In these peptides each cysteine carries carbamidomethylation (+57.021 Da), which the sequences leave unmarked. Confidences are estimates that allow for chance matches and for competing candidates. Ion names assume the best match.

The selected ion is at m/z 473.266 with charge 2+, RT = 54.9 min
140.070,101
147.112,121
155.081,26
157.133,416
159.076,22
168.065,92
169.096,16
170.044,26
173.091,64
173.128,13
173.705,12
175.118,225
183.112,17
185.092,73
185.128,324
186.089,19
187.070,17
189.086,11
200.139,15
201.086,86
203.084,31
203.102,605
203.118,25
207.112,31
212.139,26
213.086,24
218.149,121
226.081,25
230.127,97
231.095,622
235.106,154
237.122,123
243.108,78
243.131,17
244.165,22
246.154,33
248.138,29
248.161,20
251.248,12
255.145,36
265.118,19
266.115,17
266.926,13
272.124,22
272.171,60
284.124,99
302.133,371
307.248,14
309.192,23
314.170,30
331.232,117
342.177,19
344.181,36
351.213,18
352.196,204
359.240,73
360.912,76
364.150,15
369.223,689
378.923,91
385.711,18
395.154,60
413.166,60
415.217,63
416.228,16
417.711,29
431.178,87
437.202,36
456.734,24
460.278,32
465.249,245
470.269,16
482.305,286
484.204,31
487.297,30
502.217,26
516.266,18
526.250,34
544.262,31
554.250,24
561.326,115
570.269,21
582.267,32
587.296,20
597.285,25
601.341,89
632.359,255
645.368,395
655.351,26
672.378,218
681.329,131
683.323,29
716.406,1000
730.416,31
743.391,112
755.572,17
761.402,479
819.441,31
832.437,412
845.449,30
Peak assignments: {"y_1": 147.112, "a_2": 157.133, "b_2": 185.128, "y_2-H2O": 200.139, "y_2": 218.149, "internal AEA": 272.124, "b_3": 314.170, "y_3": 331.232, "internal TEL": 344.181, "internal ATEL": 415.217, "internal EATE": 431.178, "y_4": 460.278, "y_5": 561.326, "b_6-H2O": 597.285, "y_6": 632.359, "y_7-H2O": 743.391, "y_7": 761.402, "y_8": 832.437}
First choice: LAEATELAK
How sure: 99%
Mods: none
Molecular formula: C41H72N10O15
Theoretical neutral mass: 944.5179 Da
Neutral mass: 944.517 Da
Looks chimeric with: TEAYIPPR, 2+, precursor 473.75. Ions: y_1 175.118, b_2 231.095, y_2 272.171, b_3 302.133, y_3 369.223, y_4 482.305, y_5 645.368, y_6 716.406, y_7 845.449

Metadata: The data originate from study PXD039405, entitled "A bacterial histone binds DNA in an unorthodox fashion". The sample: organism: Bdellovibrio bacteriovorus; material: cells; extract: whole cell extract; method: Q Exactive, HCD, 120 min gradient. Peptides were generated by digestion with trypsin. Fragmentation | HCD.